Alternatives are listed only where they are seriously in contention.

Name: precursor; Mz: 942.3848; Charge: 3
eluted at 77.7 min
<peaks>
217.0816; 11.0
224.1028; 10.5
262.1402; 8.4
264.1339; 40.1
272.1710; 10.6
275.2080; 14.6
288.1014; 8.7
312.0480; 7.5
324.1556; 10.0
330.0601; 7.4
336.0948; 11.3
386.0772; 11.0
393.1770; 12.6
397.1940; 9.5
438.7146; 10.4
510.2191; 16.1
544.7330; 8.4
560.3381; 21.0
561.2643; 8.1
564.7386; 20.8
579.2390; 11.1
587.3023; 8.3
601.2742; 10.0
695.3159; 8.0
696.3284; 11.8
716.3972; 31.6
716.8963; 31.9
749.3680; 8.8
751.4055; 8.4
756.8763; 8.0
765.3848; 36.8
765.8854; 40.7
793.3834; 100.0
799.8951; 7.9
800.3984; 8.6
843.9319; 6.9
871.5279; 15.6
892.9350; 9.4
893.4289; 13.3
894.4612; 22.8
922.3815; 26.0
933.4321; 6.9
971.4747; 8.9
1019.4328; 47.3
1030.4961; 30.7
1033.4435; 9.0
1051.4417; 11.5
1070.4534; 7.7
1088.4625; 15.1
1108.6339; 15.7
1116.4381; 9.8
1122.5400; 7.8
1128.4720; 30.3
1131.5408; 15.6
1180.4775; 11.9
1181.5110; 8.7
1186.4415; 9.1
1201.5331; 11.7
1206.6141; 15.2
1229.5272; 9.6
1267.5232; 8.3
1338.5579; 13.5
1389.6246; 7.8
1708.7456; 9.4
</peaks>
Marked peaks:
- 262.1402: y(2)
- 922.3815: y(8)
- 1019.4328: y(9)
- 510.2191: y(9)²⁺
- 1186.4415: y(10)
- 217.0816: b(2)
- 1180.4775: b(11)
- 1267.5232: b(12)
- 1338.5579: b(13)
- 1088.4625: y(10)-H3PO4
- 544.7330: y(10)-H3PO4²⁺
- 1201.5331: y(11)-H3PO4
- 601.2742: y(11)-H3PO4²⁺
- 1389.6246: y(13)-H3PO4
- 695.3159: y(13)-H3PO4²⁺
- 1708.7456: b(17)-H3PO4
Proposed peptide: TDATDGRDYNASASTIS(ph)PPSSMEEDK
Certainty: probable, 90%
Mass error: -2.0 ppm
Explained intensity: 22%
Protein match: Microtubule-associated protein 1B (Map1b, P15205)
Measured neutral mass: 2824.133 Da
Order not shown by the fragments: T1-D2, A3-A11, S14-I16, P19-E24, D25-K26

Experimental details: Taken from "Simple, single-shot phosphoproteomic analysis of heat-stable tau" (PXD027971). Organisms in this study: Macaca mulatta and Rattus norvegicus. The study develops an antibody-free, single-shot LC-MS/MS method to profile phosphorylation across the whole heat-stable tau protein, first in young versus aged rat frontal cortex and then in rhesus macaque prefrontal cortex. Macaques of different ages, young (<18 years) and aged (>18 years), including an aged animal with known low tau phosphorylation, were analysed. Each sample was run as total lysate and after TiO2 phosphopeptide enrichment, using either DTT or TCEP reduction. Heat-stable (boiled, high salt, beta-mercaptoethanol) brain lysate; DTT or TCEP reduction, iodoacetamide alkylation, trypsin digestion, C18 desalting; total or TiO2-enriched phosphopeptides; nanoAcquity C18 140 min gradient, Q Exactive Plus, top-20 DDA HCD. Digested with trypsin.